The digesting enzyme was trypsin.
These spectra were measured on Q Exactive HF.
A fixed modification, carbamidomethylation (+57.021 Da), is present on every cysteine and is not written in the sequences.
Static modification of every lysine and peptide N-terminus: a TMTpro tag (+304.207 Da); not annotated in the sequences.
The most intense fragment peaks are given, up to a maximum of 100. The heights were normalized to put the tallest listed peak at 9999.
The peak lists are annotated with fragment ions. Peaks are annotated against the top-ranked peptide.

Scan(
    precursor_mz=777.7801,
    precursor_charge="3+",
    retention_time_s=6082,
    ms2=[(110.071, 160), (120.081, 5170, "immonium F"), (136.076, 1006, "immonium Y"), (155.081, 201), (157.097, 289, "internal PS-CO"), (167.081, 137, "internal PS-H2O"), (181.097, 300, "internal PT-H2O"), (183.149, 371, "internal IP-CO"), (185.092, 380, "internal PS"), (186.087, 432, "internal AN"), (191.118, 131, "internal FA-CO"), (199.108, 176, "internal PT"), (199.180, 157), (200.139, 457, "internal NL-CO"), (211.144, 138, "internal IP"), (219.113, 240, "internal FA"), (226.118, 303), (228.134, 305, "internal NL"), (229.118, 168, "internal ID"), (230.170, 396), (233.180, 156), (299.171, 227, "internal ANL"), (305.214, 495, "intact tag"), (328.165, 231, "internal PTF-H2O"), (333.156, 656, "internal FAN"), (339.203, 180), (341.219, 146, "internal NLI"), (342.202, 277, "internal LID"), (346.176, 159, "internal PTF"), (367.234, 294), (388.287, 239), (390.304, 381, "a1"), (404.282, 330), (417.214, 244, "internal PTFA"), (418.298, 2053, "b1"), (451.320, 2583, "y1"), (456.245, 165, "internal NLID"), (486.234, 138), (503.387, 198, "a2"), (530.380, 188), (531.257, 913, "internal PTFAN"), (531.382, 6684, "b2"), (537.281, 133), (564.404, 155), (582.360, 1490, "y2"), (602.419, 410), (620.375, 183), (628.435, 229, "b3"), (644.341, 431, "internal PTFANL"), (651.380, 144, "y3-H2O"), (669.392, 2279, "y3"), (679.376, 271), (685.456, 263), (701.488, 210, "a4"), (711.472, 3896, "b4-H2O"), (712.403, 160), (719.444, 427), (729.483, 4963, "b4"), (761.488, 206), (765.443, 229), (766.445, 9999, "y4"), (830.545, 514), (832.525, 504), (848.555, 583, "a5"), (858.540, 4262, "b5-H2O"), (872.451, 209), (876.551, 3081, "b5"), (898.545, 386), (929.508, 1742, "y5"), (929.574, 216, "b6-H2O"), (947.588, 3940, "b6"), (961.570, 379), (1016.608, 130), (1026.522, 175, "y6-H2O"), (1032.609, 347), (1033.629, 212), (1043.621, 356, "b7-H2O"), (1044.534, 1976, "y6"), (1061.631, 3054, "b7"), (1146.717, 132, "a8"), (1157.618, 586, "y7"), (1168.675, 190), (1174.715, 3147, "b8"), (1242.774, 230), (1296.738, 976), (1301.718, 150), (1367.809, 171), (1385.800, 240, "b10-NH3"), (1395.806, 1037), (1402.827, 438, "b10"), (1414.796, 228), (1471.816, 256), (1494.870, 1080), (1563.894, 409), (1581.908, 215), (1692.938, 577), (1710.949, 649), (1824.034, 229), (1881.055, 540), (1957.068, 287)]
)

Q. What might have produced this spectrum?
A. IIPTFANLIDYPSMK - secure

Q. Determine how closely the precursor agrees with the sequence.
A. Calculation gives m/z 777.7808, hence an error of -0.9 ppm.

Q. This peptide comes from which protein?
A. SCY1-like protein 2 (Scyl2, A0A0G2JVC2), residues 475 to 489; number of other genes with the same peptide: 1.

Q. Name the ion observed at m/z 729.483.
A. The peak at m/z 729.483 is b4: the first 4 residues (IIPT), charge 1+.